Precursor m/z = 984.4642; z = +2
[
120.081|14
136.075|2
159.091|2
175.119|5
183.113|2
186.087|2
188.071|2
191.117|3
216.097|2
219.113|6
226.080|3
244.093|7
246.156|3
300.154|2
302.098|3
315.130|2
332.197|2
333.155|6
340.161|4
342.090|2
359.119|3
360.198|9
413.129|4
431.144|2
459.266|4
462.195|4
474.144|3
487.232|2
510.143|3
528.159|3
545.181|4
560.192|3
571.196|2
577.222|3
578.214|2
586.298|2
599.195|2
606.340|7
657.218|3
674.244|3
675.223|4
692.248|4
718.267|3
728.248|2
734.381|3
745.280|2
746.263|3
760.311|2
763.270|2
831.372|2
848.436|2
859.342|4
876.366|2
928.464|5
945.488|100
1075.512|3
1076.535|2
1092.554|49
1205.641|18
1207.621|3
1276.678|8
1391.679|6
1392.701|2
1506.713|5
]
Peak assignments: 175.119: y1 +R; 246.156: y2 +A; 360.198: y3 +N; 459.266: y4 +V; 606.340: y5 +F; 848.436: y7 +NQ; 945.488: y8 +P; 1092.554: y9 +F; 1205.641: y10 +L; 1276.678: y11 +A; 219.113: b2 +FA; 333.155: b3 +N; 462.195: b4 +E; 577.222: b5 +D; 692.248: b6 +D; 876.366: b8 +AL; 928.464: y8-NH3; 560.192: b5-NH3; 674.244: b6-H2O; 675.223: b6-NH3; 745.280: b7-H2O; 746.263: b7-NH3; 859.342: b8-NH3; 191.117: a2; 186.087: int(AN); 216.097: int(NE-CO); 226.080: int(NE-H2O); 244.093: int(NE); 300.154: int(DAL); 302.098: int(DDA); 315.130: int(ANE); 332.197: int(ALF); 340.161: int(PNQ); 359.119: int(NED); 474.144: int(NEDD); 487.232: int(FPNQ); 586.298: int(PNQFV); 120.081: imm. F
Possible sequences:
  FANEDDALFPNQFVNAR | 0.99
Monoisotopic mass: 1966.9173 Da
Mass error: -1.8 ppm
Share of listed intensity explained: 82%
Bonds covered: 14 of 16
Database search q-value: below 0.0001
Neutral mass: 1966.914 Da

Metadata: Enzymatic digestion was performed using trypsin. Acquired on Q Exactive with HCD.